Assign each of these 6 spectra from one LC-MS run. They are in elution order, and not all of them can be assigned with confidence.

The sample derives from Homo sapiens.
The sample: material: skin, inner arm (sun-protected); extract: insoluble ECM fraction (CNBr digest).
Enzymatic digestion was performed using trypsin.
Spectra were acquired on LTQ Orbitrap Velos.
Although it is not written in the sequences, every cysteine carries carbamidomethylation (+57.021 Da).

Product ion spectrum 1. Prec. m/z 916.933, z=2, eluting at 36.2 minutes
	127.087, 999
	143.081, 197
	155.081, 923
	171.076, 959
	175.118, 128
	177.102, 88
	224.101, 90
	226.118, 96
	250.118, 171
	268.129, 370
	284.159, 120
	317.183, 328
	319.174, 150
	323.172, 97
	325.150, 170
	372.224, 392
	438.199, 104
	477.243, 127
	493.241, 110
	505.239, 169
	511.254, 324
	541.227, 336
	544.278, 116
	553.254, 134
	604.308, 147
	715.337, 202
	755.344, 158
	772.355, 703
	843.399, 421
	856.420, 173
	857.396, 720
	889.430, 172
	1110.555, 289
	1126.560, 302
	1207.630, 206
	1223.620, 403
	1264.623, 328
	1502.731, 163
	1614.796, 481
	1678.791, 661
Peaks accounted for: 175.118 (y1+ +R); 319.174 (y3+ +SG); 505.239 (y5+ +GE); 715.337 (y7+ +PP(ox)); 772.355 (y8+ +G); 843.399 (y9+ +A); 1110.555 (y12+ +PGL); 1207.630 (y13+ +P); 604.308 (y13++); 1264.623 (y14+ +G); 1678.791 (y18+); 155.081 (b2+ +GP); 268.129 (b3+ +P(ox)); 325.150 (b4+ +G); 438.199 (b5+ +P(ox)); 755.344 (y8-NH3+); 250.118 (b3-H2O+); 127.087 (a2+); 143.081 (int. P(ox)G-CO); 171.076 (int. P(ox)G); 226.118 (int. AGP); 541.227 (int. PP(ox)GESG)
Candidate: GPP(ox)GP(ox)MGPPGLAGPP(ox)GESGR
Assignment confidence: 45%
Could also be: GPP(ox)GPM(ox)GPPGLAGPP(ox)GESGR (confidence 20%); none of these (confidence 35%)
The fragments leave the site open.

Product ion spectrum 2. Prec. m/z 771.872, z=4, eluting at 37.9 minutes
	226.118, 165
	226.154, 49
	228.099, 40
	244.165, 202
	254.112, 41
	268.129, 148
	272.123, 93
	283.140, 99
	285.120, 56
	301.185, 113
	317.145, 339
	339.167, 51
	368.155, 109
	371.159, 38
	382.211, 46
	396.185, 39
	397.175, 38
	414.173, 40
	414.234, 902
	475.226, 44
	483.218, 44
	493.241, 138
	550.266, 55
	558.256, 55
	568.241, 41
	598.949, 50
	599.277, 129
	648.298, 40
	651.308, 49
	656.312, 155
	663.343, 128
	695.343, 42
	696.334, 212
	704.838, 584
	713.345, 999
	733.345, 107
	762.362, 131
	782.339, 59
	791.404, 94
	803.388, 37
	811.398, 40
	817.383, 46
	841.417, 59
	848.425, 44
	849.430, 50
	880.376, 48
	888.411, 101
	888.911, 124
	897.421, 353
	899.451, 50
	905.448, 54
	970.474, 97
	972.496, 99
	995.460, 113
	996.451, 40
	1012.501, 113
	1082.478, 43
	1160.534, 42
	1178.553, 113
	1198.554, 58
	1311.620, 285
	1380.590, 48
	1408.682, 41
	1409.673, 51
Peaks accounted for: 244.165 (y2+ +PK); 301.185 (y3+ +G); 414.234 (y4+ +P(ox)); 713.345 (y7+ +P(ox)GE); 1012.501 (y10+ +NGK); 1198.554 (y12+ +GE); 1311.620 (y13+ +P(ox)); 656.312 (y13++); 1408.682 (y14+ +P); 704.838 (y14++); 733.345 (y15++ +G); 897.421 (y19++); 880.376 (b10+); 1178.553 (b13+ +LQG); 226.154 (y2-H2O+); 695.343 (y7-H2O+); 995.460 (y10-NH3+); 696.334 (y14-NH3++); 803.388 (y17-H2O++); 888.411 (y19-H2O++); 888.911 (y19-NH3++); 1160.534 (b13-H2O+); 226.118 (int. PQ); 254.112 (int. P(ox)GT-H2O); 268.129 (int. GPP(ox)); 272.123 (int. P(ox)GT); 283.140 (int. GPQ); 371.159 (int. DTGP); 396.185 (int. P(ox)GPQ); 483.218 (int. P(ox)GTGGP); 493.241 (int. PP(ox)GPQ); 599.277 (int. P(ox)GENGK); 1409.673 (y14+ M+1)
Candidate: GDTGPP(ox)GPQGLQGLP(ox)GTGGPP(ox)GENGKP(ox)GEP(ox)GPK
Assignment confidence: 35%
Could also be: none of these (confidence 65%)

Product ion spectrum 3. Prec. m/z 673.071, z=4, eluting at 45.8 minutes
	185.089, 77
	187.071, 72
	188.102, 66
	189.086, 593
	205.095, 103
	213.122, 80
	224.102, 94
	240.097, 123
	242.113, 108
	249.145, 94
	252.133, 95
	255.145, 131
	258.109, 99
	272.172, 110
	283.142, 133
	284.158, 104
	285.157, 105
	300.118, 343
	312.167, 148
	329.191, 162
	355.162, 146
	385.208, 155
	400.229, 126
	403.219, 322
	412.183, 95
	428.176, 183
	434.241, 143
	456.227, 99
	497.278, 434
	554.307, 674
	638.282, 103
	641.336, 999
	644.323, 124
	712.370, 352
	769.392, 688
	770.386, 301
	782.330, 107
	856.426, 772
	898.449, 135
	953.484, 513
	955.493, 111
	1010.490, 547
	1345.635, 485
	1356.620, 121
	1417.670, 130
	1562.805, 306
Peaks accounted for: 272.172 (y2+ +PR); 329.191 (y3+ +G); 400.229 (y4+ +A); 497.278 (y5+ +P); 249.145 (y5++); 554.307 (y6+ +G); 641.336 (y7+ +S); 712.370 (y8+ +A); 769.392 (y9+ +G); 385.208 (y9++); 856.426 (y10+ +S); 953.484 (y11+ +P); 1010.490 (y12+ +G); 205.095 (b2+ +GF); 898.449 (b10+); 255.145 (y2-NH3+); 312.167 (y3-NH3+); 187.071 (int. GE); 224.102 (int. GPS-H2O); 240.097 (int. EQ-H2O); 242.113 (int. GPS); 252.133 (int. GPP); 258.109 (int. EQ); 283.142 (int. QGP); 300.118 (int. P(ox)GE); 355.162 (int. PP(ox)GS); 412.183 (int. EQGP); 428.176 (int. P(ox)GEQ)
Candidate: GFSGLQGPPGPP(ox)GSP(ox)GEQGPSGASGPAGPR
Assignment confidence: 25%
Could also be: GFSGLQGPP(ox)GPPGSP(ox)GEQGPSGASGPAGPR (confidence 5%); GFSGLQGPP(ox)GPP(ox)GSPGEQGPSGASGPAGPR (confidence 5%); none of these (confidence 65%)
The fragments leave the site open.

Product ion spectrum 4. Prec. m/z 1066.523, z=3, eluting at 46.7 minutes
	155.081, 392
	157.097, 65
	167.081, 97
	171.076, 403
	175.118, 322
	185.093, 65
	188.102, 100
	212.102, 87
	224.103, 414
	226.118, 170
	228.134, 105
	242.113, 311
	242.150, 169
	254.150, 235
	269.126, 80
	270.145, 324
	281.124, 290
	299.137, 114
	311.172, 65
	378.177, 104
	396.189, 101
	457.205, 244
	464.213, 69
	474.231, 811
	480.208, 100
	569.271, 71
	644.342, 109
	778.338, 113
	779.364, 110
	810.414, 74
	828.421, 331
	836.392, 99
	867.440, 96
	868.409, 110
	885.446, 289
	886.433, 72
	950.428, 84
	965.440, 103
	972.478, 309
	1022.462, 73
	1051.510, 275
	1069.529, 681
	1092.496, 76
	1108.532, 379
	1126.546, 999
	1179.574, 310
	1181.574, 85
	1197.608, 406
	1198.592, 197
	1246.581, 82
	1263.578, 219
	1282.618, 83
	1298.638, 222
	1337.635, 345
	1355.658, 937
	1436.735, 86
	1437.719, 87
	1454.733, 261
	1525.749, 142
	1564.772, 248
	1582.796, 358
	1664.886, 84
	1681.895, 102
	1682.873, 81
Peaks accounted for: 175.118 (y1+ +R); 474.231 (y4+ +P(ox)GE); 644.342 (y6+ +GL); 828.421 (y8+ +PS); 885.446 (y9+ +G); 972.478 (y10+ +S); 1069.529 (y11+ +P); 1126.546 (y12+ +G); 1197.608 (y13+ +A); 1298.638 (y14+ +T); 1355.658 (y15+ +G); 1454.733 (y16+ +V); 1525.749 (y17+ +A); 1582.796 (y18+ +G); 155.081 (b2+ +GP); 242.113 (b3+ +S); 299.137 (b4+ +G); 396.189 (b5+ +P); 778.338 (b9+); 1263.578 (b14+); 457.205 (y4-NH3+); 810.414 (y8-H2O+); 867.440 (y9-H2O+); 868.409 (y9-NH3+); 1051.510 (y11-H2O+); 1108.532 (y12-H2O+); 1179.574 (y13-H2O+); 1337.635 (y15-H2O+); 1436.735 (y16-H2O+); 1437.719 (y16-NH3+); 1564.772 (y18-H2O+); 224.103 (b3-H2O+); 281.124 (b4-H2O+); 378.177 (b5-H2O+); 157.097 (int. GV); 167.081 (int. PS-H2O); 171.076 (int. P(ox)G); 185.093 (int. PS); 226.118 (int. AGP); 228.134 (int. VGA); 254.150 (int. PGV); 480.208 (int. PP(ox)GPD); 569.271 (int. PDGNKG)
Candidate: GPSGPP(ox)GPDGNKGEPGVVGAVGTAGPSGPSGLP(ox)GER
Assignment confidence: 65%
Could also be: none of these (confidence 35%)

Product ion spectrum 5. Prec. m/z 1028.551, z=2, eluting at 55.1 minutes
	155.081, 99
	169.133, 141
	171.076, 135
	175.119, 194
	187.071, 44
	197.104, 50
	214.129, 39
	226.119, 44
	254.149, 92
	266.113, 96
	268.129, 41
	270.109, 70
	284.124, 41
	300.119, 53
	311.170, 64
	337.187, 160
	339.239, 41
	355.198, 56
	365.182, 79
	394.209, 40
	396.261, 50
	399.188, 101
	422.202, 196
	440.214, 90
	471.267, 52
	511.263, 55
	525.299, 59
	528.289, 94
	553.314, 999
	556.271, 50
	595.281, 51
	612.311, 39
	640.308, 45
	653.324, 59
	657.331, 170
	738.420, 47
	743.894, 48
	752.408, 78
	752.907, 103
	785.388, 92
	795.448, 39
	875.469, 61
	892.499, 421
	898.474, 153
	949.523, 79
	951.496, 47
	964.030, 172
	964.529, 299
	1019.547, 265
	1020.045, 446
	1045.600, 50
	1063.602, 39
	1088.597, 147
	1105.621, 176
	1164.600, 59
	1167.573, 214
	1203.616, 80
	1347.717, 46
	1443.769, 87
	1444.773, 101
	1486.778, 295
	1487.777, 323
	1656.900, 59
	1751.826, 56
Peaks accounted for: 175.119 (y1+ +R); 471.267 (y5+); 528.289 (y6+ +G); 738.420 (y8+ +PI); 795.448 (y9+ +G); 892.499 (y10+ +P); 1105.621 (y12+ +GR); 553.314 (y12++); 752.408 (y16++); 964.030 (y21++); 187.071 (b2+ +EG); 284.124 (b3+ +P); 440.214 (b5+ +VG); 1164.600 (b12+); 511.263 (y6-NH3+); 875.469 (y10-NH3+); 1088.597 (y12-NH3+); 1203.616 (y13-NH3+); 1486.778 (y16-NH3+); 743.894 (y16-NH3++); 266.113 (b3-H2O+); 365.182 (b4-H2O+); 422.202 (b5-H2O+); 1019.547 (precursor-H2O++); 1020.045 (precursor-NH3++); 155.081 (int. GP); 171.076 (int. P(ox)G); 214.129 (int. GR); 226.119 (int. GPA); 254.149 (int. GPV); 311.170 (int. GPVG); 399.188 (int. P(ox)GID); 612.311 (int. P(ox)GIDGR); 752.907 (y16++ M+1); 964.529 (y21++ M+1); 1487.777 (y16-NH3+ M+1)
Candidate: EGPVGLP(ox)GIDGRPGPIGPAGAR
Assignment confidence: 70%
Could also be: none of these (confidence 30%)

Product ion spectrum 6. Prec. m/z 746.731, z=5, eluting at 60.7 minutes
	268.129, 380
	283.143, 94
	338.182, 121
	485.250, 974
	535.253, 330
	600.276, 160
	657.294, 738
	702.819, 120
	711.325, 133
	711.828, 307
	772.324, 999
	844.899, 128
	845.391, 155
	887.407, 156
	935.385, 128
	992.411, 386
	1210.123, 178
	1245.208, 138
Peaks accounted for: nothing assigned
Candidate: not identified